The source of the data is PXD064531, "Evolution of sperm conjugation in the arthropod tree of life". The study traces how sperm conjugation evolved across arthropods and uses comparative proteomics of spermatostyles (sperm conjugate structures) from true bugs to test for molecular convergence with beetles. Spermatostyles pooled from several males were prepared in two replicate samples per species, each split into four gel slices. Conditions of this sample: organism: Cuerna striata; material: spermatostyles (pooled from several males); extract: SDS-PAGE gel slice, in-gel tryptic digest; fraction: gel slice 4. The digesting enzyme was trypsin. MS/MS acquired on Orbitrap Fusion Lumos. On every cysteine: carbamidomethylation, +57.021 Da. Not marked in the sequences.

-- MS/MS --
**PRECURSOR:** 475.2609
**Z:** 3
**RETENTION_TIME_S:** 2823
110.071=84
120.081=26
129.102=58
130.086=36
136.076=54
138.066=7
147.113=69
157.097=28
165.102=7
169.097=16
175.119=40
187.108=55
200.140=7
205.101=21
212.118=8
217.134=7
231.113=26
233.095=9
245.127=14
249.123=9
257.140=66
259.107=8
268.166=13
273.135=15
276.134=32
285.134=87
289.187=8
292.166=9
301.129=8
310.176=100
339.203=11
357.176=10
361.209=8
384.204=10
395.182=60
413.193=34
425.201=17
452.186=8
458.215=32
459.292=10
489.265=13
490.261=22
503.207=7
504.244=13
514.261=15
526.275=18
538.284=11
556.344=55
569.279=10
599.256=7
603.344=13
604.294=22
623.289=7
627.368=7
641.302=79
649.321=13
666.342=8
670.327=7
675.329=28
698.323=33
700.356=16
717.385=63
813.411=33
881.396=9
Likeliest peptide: VFHNAEVAPAVAAK [high]
Modified residues: none
Chemical formula: C65H102N18O18
Theoretical neutral mass: 1422.7619 Da
Cleavages seen: 7 of 13
Source protein: Peptidase C45 hydrolase domain-containing protein (g.36661, A0A1B6EM68)
Residues: 218-231
Observed mass: 1422.761 Da
Explained peaks: {"110.071": "immonium H", "120.081": "immonium F", "129.102": "y(1)-H2O", "130.086": "y(1)-NH3", "147.113": "y(1)", "200.140": "y(2)-H2O", "268.166": "int(VAP)", "276.134": "b(5)-H2O(2+)", "289.187": "y(3)", "339.203": "int(VAPA)", "384.204": "b(3)", "452.186": "int(HNAE)", "459.292": "y(5)", "556.344": "y(6)", "569.279": "b(5)", "670.327": "a(6)", "698.323": "b(6)"}
Looks chimeric with: HFQIDYK, 2+, precursor 475.74. Ions: b(2) 285.134, y(2) 310.176, b(3) 413.193, y(3) 425.201, b(4) 526.275, y(4) 538.284, b(5) 641.302, y(5) 666.342, y(6) 813.411